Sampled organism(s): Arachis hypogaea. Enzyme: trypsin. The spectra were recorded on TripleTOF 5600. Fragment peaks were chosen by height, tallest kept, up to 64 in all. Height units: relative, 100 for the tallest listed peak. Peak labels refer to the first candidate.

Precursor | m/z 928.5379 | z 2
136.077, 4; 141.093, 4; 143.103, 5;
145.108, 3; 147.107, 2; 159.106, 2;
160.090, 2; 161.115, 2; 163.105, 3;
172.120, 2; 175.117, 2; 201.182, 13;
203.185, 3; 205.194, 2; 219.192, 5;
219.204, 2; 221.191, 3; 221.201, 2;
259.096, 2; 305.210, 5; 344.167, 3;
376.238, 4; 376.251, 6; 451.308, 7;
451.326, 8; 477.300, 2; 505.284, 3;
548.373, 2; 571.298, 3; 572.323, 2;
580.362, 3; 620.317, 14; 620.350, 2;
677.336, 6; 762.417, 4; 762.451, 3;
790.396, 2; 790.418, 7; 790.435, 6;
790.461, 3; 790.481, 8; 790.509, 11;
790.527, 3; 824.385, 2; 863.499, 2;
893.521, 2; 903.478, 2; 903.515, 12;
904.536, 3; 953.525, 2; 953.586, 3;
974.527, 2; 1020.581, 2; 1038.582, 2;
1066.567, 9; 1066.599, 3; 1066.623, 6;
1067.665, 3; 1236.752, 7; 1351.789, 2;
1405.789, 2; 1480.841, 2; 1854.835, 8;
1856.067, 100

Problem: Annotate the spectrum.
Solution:
  451.33 y1
  580.36 y2
  790.51 y4
  1236.75 y8
  1351.79 y9
  1480.84 y10
  376.25 b1
  505.28 b2
  620.32 b3
  677.34 b4
  790.42 b5
  903.52 b6
  1066.57 b7
  477.30 a2
  1038.58 a7
  1856.07 precursor
  136.08 imm(Y)

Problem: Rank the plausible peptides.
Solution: {"(+304.21)-AEDGILYPLEK(+304.21)": "99%"}

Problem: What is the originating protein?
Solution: FACT complex subunit SSRP1 (Ahy_B10g105445, A0A444X808), residues 357 to 367.

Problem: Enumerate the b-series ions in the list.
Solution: b1, b2, b3, b4, b5, b6 and b7.